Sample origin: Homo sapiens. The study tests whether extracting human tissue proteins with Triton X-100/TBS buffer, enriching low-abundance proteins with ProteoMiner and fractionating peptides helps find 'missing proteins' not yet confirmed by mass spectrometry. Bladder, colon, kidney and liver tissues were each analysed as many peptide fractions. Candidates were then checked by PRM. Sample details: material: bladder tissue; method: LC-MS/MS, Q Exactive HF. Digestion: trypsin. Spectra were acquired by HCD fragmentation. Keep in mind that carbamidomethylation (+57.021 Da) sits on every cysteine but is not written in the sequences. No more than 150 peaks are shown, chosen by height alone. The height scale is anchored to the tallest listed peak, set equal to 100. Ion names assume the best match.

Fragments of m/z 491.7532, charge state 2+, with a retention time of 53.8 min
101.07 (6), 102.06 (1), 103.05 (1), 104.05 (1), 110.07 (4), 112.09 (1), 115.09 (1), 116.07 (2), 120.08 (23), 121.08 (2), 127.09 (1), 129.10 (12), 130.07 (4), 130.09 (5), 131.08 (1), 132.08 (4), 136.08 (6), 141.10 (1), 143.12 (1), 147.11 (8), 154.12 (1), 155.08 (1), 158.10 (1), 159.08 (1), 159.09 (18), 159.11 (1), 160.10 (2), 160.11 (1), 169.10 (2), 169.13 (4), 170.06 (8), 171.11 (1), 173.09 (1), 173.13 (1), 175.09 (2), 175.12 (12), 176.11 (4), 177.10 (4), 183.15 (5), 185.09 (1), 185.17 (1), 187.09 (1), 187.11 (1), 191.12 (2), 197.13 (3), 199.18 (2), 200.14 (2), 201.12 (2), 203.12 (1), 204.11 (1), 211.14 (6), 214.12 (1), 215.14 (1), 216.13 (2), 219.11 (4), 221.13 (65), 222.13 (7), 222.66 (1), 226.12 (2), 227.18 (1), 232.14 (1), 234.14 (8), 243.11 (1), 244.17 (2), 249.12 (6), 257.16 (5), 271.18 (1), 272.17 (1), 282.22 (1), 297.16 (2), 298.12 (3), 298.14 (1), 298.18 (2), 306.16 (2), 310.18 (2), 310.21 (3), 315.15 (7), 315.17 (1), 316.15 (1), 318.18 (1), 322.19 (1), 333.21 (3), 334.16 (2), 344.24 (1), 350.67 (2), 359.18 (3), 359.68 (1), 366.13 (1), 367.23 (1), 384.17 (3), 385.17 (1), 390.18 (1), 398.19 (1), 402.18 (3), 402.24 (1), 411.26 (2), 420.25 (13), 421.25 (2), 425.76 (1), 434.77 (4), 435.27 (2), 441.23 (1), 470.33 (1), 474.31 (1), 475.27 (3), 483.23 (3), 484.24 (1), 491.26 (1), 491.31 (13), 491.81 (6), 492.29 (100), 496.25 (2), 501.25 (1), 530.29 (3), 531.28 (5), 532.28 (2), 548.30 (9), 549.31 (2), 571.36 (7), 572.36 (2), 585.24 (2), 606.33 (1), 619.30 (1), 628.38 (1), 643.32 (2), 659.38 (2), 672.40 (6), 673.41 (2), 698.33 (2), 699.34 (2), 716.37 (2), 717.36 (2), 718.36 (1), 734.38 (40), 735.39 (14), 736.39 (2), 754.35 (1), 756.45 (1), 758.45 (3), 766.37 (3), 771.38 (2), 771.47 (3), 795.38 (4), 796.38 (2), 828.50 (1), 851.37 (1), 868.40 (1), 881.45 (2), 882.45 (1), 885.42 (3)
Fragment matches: y1 +K = 147.11, y2 +S = 234.14, y3 +V = 333.21, y4 +S = 420.25, y5 +Q = 548.30, y6 +W = 734.38, y7 +F = 881.45, y7++ = 441.23, b2 +TF = 249.12, y1-H2O = 129.10, y1-NH3 = 130.09, y2-H2O = 216.13, y4-H2O = 402.24, y5-H2O = 530.29, y5-NH3 = 531.28, y6-H2O = 716.37, y6-NH3 = 717.36, y6-NH3++ = 359.18, a2 = 221.13, internal-SV-CO = 159.11, internal-SV-H2O = 169.10, internal-SV = 187.11, internal-QSV-H2O = 297.16, internal-FW-CO = 306.16, internal-WQ = 315.15, internal-QSV = 315.17, internal-FW = 334.16, internal-WQS-H2O = 384.17, internal-WQS = 402.18, internal-WQSV = 501.25, imm. Q = 101.07, imm. F = 120.08, imm. W = 159.09, imm. F isotope = 121.08, imm. W isotope = 160.10, a2 isotope = 222.13, internal-WQ isotope = 316.15, y6-NH3++ isotope = 359.68, internal-WQS-H2O isotope = 385.17, y4 isotope = 421.25, y5-NH3 isotope = 532.28, y5 isotope = 549.31, y6-NH3 isotope = 718.36, y6 isotope = 735.39, y6 2nd isotope = 736.39, y7 isotope = 882.45
Peptide call: TFWQSVSK
Confidence: 0.99
Calculated mass: 981.4920 Da; Precursor error: -0.1 ppm; Explained intensity: 47%; Taxon: Homo sapiens; Observed mass: 981.492 Da; Residues the ladder does not order: none